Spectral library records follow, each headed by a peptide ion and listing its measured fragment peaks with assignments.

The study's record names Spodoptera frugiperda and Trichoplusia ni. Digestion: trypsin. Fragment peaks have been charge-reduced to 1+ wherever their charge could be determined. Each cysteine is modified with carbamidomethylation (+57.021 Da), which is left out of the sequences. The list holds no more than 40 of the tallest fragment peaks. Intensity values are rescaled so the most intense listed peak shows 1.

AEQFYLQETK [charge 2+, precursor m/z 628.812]
BEGIN PEAKS
122.417: 0.115
128.277: 0.100
136.075: 0.174 [imm(Y)]
147.112: 0.156 [y1]
147.422: 0.167
156.975: 0.105
173.092: 0.455 [a2]
201.088: 0.182 [b2]
247.788: 0.130
248.160: 0.131 [y2]
297.064: 0.136
329.145: 0.136 [b3]
330.114: 0.146
486.735: 0.179
505.256: 0.167 [y4]
519.766: 0.196 [y8-H2O++]
601.330: 0.257 [y5-NH3]
618.350: 0.291 [y5]
737.302: 0.128
781.412: 0.247 [y6]
928.479: 1.000 [y7]
1029.509: 0.152
1039.523: 0.243 [y8-NH3]
1056.549: 0.182 [y8]
END PEAKS
Match probability: 0.99

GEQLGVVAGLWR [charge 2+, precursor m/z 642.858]
BEGIN PEAKS
120.081: 0.194
129.102: 0.051
147.113: 0.050
159.076: 0.056 [a2]
175.119: 0.058 [y1]
187.071: 0.490 [b2]
201.123: 0.052
214.157: 0.057
229.119: 0.042
231.113: 0.146
249.124: 0.296
259.108: 0.187
266.246: 0.037
277.119: 0.036
286.140: 0.170
315.131: 0.268 [b3]
343.832: 0.036
381.210: 0.177
445.175: 0.155
510.255: 0.227
531.308: 0.136 [y4]
540.821: 0.049
584.305: 0.040 [b6]
589.664: 0.045
602.341: 0.233 [y5]
609.325: 0.272
701.408: 0.439 [y6]
722.413: 0.595
800.465: 0.063
821.476: 0.360
857.499: 1.000 [y8]
943.535: 0.043
970.588: 0.343 [y9]
1007.546: 0.520
END PEAKS
Match probability: 0.99

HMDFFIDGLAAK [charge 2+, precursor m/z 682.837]
BEGIN PEAKS
120.081: 0.078 [imm(F)]
129.102: 0.223 [y1-H2O]
130.086: 0.110 [y1-NH3]
147.113: 0.283 [y1]
178.211: 0.047
185.165: 0.042
193.109: 0.740
200.139: 0.067 [y2-H2O]
213.160: 0.040
218.150: 0.365 [y2]
241.112: 0.245 [a2]
269.107: 0.735 [b2]
286.140: 0.083 [int. IDG]
289.188: 0.353 [y3]
366.122: 0.195 [b3-H2O]
384.134: 0.195 [b3]
410.174: 0.086 [int. DFF]
453.697: 0.041 [b7++]
459.293: 0.482 [y5]
503.203: 0.046 [a4]
531.198: 0.204 [b4]
574.322: 0.222 [y6]
650.281: 0.085
678.271: 0.387 [b5]
687.410: 0.184 [y7]
695.309: 0.045
791.356: 0.190 [b6]
834.472: 0.175 [y8]
906.384: 0.168 [b7]
963.401: 0.740 [b8]
981.548: 0.178 [y9]
982.539: 0.076
1048.485: 0.133 [a9]
1076.483: 0.333 [b9]
1096.566: 0.916 [y10]
1147.539: 0.169
1148.527: 0.078
1218.554: 0.098 [b11]
1227.607: 0.620 [y11]
1364.666: 1.000 [precursor]
END PEAKS
Match probability: 0.99

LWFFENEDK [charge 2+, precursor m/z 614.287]
BEGIN PEAKS
120.081: 0.110 [imm(F)]
129.102: 0.029 [y1-H2O]
130.065: 0.028
132.081: 0.026
141.103: 0.326
143.989: 0.024
147.640: 0.021
159.092: 0.056 [imm(W)]
175.119: 0.031
178.210: 0.063
187.087: 0.122
260.306: 0.028
261.304: 0.036
262.140: 0.051 [y2]
272.175: 0.278 [a2]
291.627: 0.036
300.173: 0.233 [b2]
301.060: 0.028
336.956: 0.038
357.067: 0.449
416.224: 0.061
457.627: 0.031
498.268: 0.047
505.228: 0.126 [y4]
552.268: 0.033
606.288: 0.032
634.265: 0.064 [y5]
743.796: 0.033
781.340: 0.292 [y6]
782.331: 0.060
885.678: 0.033
910.428: 0.060
928.405: 1.000 [y7]
1114.486: 0.062 [y8]
1728.871: 0.157
END PEAKS
Match probability: 0.99

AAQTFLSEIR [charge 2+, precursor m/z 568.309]
BEGIN PEAKS
120.081: 0.033 [imm(F)]
143.082: 0.126 [b2]
160.108: 0.022
175.119: 0.073 [y1]
185.092: 0.031
200.103: 0.050 [int. AQ]
202.119: 0.019 [int. QT-CO]
212.103: 0.054 [int. QT-H2O]
213.087: 0.027
230.114: 0.037 [int. QT]
249.123: 0.021 [int. TF]
271.141: 0.100 [b3]
271.177: 0.021 [y2-NH3]
288.203: 0.193 [y2]
301.149: 0.031 [int. AQT]
314.150: 0.033
327.164: 0.026
342.145: 0.046
354.177: 0.064 [b4-H2O]
372.187: 0.084 [b4]
417.247: 0.070 [y3]
473.241: 0.044
501.247: 0.041 [b5-H2O]
504.278: 0.454 [y4]
617.363: 0.562 [y5]
764.432: 0.684 [y6]
821.454: 0.030
847.468: 0.073 [y7-H2O]
865.479: 1.000 [y7]
875.465: 0.027
930.504: 0.019
957.514: 0.140
958.498: 0.044
975.527: 0.364 [y8-H2O]
976.513: 0.174 [y8-NH3]
993.538: 0.195 [y8]
1029.537: 0.041
1046.563: 0.041 [y9-H2O]
1100.581: 0.031
1117.597: 0.031
END PEAKS
Match probability: 0.99